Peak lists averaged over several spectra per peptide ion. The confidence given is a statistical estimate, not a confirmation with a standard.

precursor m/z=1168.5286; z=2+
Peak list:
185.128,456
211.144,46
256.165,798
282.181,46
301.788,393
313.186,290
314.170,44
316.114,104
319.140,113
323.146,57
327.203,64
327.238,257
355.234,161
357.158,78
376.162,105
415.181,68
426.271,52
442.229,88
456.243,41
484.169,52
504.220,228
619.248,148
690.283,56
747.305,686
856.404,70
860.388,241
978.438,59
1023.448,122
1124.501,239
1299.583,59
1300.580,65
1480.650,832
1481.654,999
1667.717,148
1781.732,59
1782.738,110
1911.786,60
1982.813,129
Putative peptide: IAAVAEDGEPC[+57.0215]VTYIGADGAGHY (0.99)
Modifications: carbamidomethylation on C11
Calculated monoisotopic mass: 2335.0427 Da
Explained intensity: 83%
From protein: 6-phosphogluconate dehydrogenase, decarboxylating (gnd, P00350)
Location: 159-181
Species: Escherichia coli
Residues the ladder does not order: I1-A2, D7-E9, P10-V12, G19-A20, H22-Y23
Fragment ions: b2 = 185.128, b3 = 256.165, int. AAVA = 313.186, int. AED = 316.114, y2 = 319.140, int. GAGH = 323.146, a4 = 327.238, b4 = 355.234, int. PC[+57.0215]V = 357.158, y3 = 376.162, int. VAED = 415.181, b5 = 426.271, y5 = 504.220, y6 = 619.248, y7 = 690.283, y8 = 747.305, b9 = 856.404, y9 = 860.388, y10 = 1023.448, y11 = 1124.501, y14 = 1480.650, y14 isotope = 1481.654, y17 = 1781.732, y17 isotope = 1782.738

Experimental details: The sample under study is from Escherichia coli. Fragmented by HCD.